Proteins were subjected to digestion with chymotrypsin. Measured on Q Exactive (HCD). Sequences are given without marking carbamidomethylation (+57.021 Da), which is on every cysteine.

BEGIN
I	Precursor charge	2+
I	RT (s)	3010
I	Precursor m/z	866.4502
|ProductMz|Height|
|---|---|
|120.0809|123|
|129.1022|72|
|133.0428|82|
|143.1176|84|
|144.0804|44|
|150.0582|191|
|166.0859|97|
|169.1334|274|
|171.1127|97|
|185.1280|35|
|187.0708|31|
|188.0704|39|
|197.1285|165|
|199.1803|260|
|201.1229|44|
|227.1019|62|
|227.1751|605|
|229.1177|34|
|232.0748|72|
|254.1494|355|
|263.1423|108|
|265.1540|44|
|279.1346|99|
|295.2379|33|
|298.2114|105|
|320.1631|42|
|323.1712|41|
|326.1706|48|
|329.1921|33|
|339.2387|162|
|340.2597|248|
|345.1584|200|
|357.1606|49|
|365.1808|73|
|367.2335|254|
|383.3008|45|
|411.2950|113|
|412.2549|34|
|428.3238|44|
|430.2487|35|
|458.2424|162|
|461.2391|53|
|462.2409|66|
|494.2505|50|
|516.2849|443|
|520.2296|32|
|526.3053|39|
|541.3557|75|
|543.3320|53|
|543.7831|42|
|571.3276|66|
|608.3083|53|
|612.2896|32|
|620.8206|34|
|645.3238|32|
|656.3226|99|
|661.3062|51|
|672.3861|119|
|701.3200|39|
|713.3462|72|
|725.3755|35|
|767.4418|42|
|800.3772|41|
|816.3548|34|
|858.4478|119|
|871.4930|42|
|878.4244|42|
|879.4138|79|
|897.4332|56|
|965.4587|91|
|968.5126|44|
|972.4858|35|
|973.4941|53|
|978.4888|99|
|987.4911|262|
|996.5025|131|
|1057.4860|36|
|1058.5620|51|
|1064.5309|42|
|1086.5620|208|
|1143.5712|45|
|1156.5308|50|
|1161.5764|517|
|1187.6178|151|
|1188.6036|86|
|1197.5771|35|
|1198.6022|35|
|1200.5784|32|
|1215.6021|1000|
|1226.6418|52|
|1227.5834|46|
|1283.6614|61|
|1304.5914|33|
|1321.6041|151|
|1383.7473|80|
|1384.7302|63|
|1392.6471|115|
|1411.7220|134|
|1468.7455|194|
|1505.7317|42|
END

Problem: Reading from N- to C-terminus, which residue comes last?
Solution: Phenylalanine, symbol F.

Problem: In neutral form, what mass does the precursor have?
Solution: 1730.886 Da = 2 × (m/z − 1.00728).

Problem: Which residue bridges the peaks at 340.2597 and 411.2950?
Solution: The separation is 71.0353, consistent with alanine (A) at residue mass 71.0371.

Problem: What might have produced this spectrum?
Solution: ILLACPVSKEDGPSVF
P(correct): 0.99
Alternative assignments: none close

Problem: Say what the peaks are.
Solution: 227.1751 [b2], 1161.5764 [y11], 199.1803 [a2], 340.2597 [b3], 345.1584 [internal-LAC], 458.2424 [internal-LLAC], 1321.6041 [y12], 120.0809 [immonium F], 1392.6471 [y13], 411.2950 [b4], 298.2114 [internal-LLA], 656.3226 [internal-PVSKED], 166.0859 [y1], 965.4587 [y9], 133.0428 [immonium C(cam)], 571.3276 [b5], 1283.6614 [b12], 543.3320 [a5], 1226.6418 [b11], 661.3062 [y12++], 357.1606 [internal-CPV], 1143.5712 [y11-H2O], 383.3008 [a4], 265.1540 [y2], 878.4244 [y8], 1505.7317 [y14], 767.4418 [b7], 1064.5309 [y10], 725.3755 [b14-H2O++], 412.2549 [internal-PVSK], 1304.5914 [y12-NH3]

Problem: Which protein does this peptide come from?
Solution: Leucine-rich PPR motif-containing protein, mitochondrial (LRPPRC, P42704), residues 357 to 372.

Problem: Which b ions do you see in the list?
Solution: b2, b3, b4, b5, b7, b11 and b12.